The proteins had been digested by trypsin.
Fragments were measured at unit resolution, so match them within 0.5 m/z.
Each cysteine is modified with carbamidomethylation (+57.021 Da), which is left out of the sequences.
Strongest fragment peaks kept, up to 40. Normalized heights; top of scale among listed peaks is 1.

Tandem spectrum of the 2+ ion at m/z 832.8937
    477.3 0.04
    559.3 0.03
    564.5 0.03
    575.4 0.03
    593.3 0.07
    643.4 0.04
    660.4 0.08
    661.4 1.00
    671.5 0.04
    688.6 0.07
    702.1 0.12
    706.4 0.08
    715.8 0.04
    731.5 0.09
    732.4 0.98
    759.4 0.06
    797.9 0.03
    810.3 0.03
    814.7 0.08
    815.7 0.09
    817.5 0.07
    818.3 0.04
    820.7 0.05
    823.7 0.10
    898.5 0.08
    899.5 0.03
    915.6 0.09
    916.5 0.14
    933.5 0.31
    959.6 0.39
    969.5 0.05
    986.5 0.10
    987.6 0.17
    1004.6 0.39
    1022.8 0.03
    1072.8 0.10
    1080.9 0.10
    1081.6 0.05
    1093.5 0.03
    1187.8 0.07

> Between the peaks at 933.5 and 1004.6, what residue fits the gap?
The gap comes to 71.1. The residue that fits is alanine (A), residue mass 71.0.

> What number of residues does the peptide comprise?
Its length is 14 residues.

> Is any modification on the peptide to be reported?
Yes, this peptide carries a heavy SILAC label on R14.

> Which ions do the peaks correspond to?
661.4 = y5, 732.4 = y6, 1004.6 = b9, 959.6 = y8, 933.5 = b8, 987.6 = b9-NH3, 916.5 = b8-NH3, 986.5 = b9-H2O, 1072.8 = y9, 915.6 = b8-H2O, 706.4 = b6, 1187.8 = y10, 817.5 = b7-NH3, 593.3 = b5, 759.4 = y13++, 643.4 = y5-H2O, 477.3 = y3, 818.3 = b7-NH3 13C, 564.5 = y4, 575.4 = b5-H2O

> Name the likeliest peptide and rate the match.
- FSNEDIQVAPSYER[+10.0083]: confident, 99%